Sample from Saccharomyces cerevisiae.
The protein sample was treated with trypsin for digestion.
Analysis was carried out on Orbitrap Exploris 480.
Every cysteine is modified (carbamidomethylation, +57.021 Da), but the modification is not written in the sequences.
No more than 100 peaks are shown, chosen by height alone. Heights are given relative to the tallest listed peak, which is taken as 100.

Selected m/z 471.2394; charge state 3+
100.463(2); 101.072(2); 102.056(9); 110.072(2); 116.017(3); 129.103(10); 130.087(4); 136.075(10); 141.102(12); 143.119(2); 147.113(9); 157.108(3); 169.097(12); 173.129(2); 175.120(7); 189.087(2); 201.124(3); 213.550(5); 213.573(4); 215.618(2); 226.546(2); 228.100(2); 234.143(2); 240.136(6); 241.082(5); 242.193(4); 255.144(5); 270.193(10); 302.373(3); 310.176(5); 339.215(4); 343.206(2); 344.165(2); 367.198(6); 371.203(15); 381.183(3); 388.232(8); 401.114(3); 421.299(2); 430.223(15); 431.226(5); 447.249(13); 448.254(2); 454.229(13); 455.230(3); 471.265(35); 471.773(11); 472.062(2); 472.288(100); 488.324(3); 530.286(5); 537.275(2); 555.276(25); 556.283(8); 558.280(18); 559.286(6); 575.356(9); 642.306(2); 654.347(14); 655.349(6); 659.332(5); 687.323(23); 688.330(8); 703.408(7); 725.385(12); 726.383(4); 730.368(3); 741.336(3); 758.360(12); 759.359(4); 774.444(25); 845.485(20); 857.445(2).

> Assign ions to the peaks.
147.113	y1
310.176	y2
367.198	y3
454.229	y4
555.276	y5
654.347	y6
725.385	y7
270.193	b2
430.223	b3
215.618	b3²⁺
558.280	b4
687.323	b5
344.165	b5²⁺
758.360	b6
129.103	y1-H2O
130.087	y1-NH3
741.336	b6-NH3
530.286	a4
659.332	a5
730.368	a6
173.129	int. VT-CO
189.087	int. TS
201.124	int. VT
101.072	imm Q
102.056	imm E
136.075	imm Y
431.226	b3+i
455.230	y4+i
556.283	y5+i
559.286	b4+i
655.349	y6+i
688.330	b5+i
726.383	y7+i
759.359	b6+i

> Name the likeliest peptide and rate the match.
{"RICQEAVTSGYK": "confident, 99%"}

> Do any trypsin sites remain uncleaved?
Missed cleavage count: 1; located after R1.

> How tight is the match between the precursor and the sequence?
The error is +2.7 ppm relative to the theoretical m/z of 471.2381.

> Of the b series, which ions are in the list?
b2, b3, b4, b5 and b6.